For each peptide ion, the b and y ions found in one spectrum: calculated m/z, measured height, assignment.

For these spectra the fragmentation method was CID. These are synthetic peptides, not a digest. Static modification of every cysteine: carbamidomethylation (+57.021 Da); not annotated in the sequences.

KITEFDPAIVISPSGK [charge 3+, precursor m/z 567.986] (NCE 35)
> pic 194.613 intensité 1 y4 2+
> pic 204.134 intensité 1 y2
> pic 238.129 intensité 1 y5 2+
> pic 242.186 intensité 1 b2
> pic 291.166 intensité 1 y3
> pic 294.671 intensité 2 y6 2+
> pic 310.176 intensité 1 b5 2+
> pic 343.234 intensité 1 b3
> pic 344.205 intensité 27 y7 2+
> pic 388.219 intensité 18 y4
> pic 400.747 intensité 24 y8 2+
> pic 416.216 intensité 6 b7 2+
> pic 436.266 intensité 1 y9 2+
> pic 451.735 intensité 8 b8 2+
> pic 472.277 intensité 1 b4
> pic 475.251 intensité 61 y5
> pic 484.792 intensité 7 y10 2+
> pic 508.277 intensité 45 b9 2+
> pic 542.306 intensité 3 y11 2+
> pic 557.811 intensité 100 b10 2+
> pic 588.335 intensité 91 y6
> pic 614.353 intensité 32 b11 2+
> pic 619.345 intensité 4 b5
> pic 657.869 intensité 29 b12 2+
> pic 680.361 intensité 2 y13 2+
> pic 687.404 intensité 67 y7
> pic 706.395 intensité 1 b13 2+
> pic 730.885 intensité 1 y14 2+
> pic 734.372 intensité 7 b6
> pic 749.911 intensité 2 b14 2+
> pic 778.422 intensité 2 b15 2+
> pic 800.488 intensité 11 y8
> pic 831.425 intensité 1 b7
> pic 871.525 intensité 1 y9
> pic 902.462 intensité 40 b8
> pic 968.578 intensité 1 y10
> pic 1015.546 intensité 33 b9
> pic 1083.604 intensité 1 y11
> pic 1114.614 intensité 7 b10
> pic 1227.698 intensité 1 b11
> pic 1314.730 intensité 1 b12

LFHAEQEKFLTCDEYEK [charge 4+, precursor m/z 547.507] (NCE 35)
> pic 235.132 intensité 1 b4 2+
> pic 261.160 intensité 4 b2
> pic 276.155 intensité 8 y2
> pic 284.634 intensité 1 y4 2+
> pic 299.653 intensité 5 b5 2+
> pic 328.503 intensité 1 b8 3+
> pic 342.148 intensité 7 y5 2+
> pic 363.682 intensité 4 b6 2+
> pic 398.219 intensité 5 b3
> pic 415.221 intensité 3 b10 3+
> pic 422.163 intensité 42 y6 2+
> pic 428.203 intensité 5 b7 2+
> pic 439.219 intensité 63 y3
> pic 448.903 intensité 67 b11 3+
> pic 469.256 intensité 2 b4
> pic 472.687 intensité 14 y7 2+
> pic 487.890 intensité 5 y11 3+
> pic 492.251 intensité 5 b8 2+
> pic 502.247 intensité 22 b12 3+
> pic 529.229 intensité 12 y8 2+
> pic 530.577 intensité 14 y12 3+
> pic 540.589 intensité 16 b13 3+
> pic 565.785 intensité 12 b9 2+
> pic 568.261 intensité 37 y4
> pic 573.591 intensité 2 y13 3+
> pic 583.603 intensité 9 b14 3+
> pic 597.270 intensité 1 y14 3+
> pic 598.298 intensité 6 b5
> pic 622.327 intensité 57 b10 2+
> pic 642.956 intensité 8 y15 3+
> pic 666.811 intensité 6 y10 2+
> pic 672.851 intensité 76 b11 2+
> pic 680.972 intensité 12 b16 3+
> pic 683.288 intensité 100 y5
> pic 691.979 intensité 26 y16 3+
> pic 726.357 intensité 8 b6
> pic 731.332 intensité 12 y11 2+
> pic 752.866 intensité 21 b12 2+
> pic 795.361 intensité 6 y12 2+
> pic 810.380 intensité 25 b13 2+
> pic 843.319 intensité 38 y6
> pic 855.400 intensité 7 b7
> pic 859.883 intensité 1 y13 2+
> pic 874.901 intensité 19 b14 2+
> pic 895.401 intensité 1 y14 2+
> pic 944.367 intensité 2 y7
> pic 956.433 intensité 8 b15 2+
> pic 963.931 intensité 1 y15 2+
> pic 983.495 intensité 1 b8
> pic 1037.465 intensité 1 y16 2+
> pic 1057.451 intensité 1 y8
> pic 1130.563 intensité 1 b9
> pic 1243.647 intensité 1 b10

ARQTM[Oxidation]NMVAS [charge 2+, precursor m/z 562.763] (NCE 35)
> pic 177.087 intensité 4 y2
> pic 228.146 intensité 1 b2
> pic 276.155 intensité 1 y3
> pic 356.204 intensité 1 b3
> pic 359.669 intensité 1 b6 2+
> pic 407.196 intensité 1 y4
> pic 425.189 intensité 8 b7 2+
> pic 457.252 intensité 2 b4
> pic 474.723 intensité 57 b8 2+
> pic 510.242 intensité 100 b9 2+
> pic 521.239 intensité 3 y5
> pic 527.244 intensité 1 y9 2+
> pic 604.287 intensité 3 b5
> pic 668.274 intensité 1 y6
> pic 718.330 intensité 1 b6
> pic 769.322 intensité 1 y7
> pic 849.371 intensité 8 b7
> pic 897.380 intensité 1 y8
> pic 948.439 intensité 30 b8
> pic 1019.476 intensité 1 b9

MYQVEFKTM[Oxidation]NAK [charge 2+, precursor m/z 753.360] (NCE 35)
> pic 218.150 intensité 2 y2
> pic 295.111 intensité 14 b2
> pic 332.193 intensité 7 y3
> pic 354.689 intensité 1 y6 2+
> pic 423.170 intensité 59 b3
> pic 428.223 intensité 2 y7 2+
> pic 479.228 intensité 11 y4
> pic 514.250 intensité 2 b8 2+
> pic 522.238 intensité 20 b4
> pic 542.279 intensité 8 y9 2+
> pic 580.276 intensité 59 y5
> pic 606.308 intensité 34 y10 2+
> pic 651.281 intensité 29 b5
> pic 680.307 intensité 9 b11 2+
> pic 687.840 intensité 35 y11 2+
> pic 708.371 intensité 47 y6
> pic 798.349 intensité 21 b6
> pic 855.439 intensité 81 y7
> pic 926.444 intensité 5 b7
> pic 984.482 intensité 100 y8
> pic 1027.492 intensité 11 b8
> pic 1083.550 intensité 57 y9
> pic 1174.527 intensité 8 b9
> pic 1211.609 intensité 13 y10
> pic 1288.570 intensité 8 b10
> pic 1359.607 intensité 8 b11
> pic 1374.672 intensité 1 y11